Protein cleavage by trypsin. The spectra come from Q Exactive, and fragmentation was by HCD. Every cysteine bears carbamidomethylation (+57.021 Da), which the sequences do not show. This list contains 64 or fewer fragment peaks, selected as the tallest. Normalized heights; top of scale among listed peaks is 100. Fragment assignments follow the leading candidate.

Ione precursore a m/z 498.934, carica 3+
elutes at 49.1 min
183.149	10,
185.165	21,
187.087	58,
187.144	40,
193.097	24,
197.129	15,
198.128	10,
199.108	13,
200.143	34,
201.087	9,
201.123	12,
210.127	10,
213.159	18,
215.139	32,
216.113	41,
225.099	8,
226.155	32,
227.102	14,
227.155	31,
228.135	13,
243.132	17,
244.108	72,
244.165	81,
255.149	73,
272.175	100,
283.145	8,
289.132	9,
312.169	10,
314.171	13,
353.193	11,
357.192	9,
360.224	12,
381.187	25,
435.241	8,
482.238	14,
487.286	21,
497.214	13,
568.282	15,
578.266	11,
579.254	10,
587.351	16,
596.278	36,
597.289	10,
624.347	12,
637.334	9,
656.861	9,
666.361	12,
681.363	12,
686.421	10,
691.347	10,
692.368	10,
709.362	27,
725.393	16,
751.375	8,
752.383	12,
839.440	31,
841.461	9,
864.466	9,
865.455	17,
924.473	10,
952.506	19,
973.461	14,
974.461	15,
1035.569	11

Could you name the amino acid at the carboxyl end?
Lysine, written K.

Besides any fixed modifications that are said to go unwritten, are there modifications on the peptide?
Modifications to report: none.

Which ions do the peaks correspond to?
244.165 = y2, 487.286 = y5, 624.347 = y6, 725.393 = y7, 839.440 = y8, 357.192 = b3, 226.155 = y2-H2O, 752.383 = b6-H2O, 272.175 = a2, 381.187 = internal HSGV

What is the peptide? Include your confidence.
WIGWINTHSGVPK (prob. 0.99)

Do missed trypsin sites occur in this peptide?
None.

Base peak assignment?
The peak at m/z 272.175 belongs to a2, i.e. the first 2 residues (WI), charge 1+, minus CO.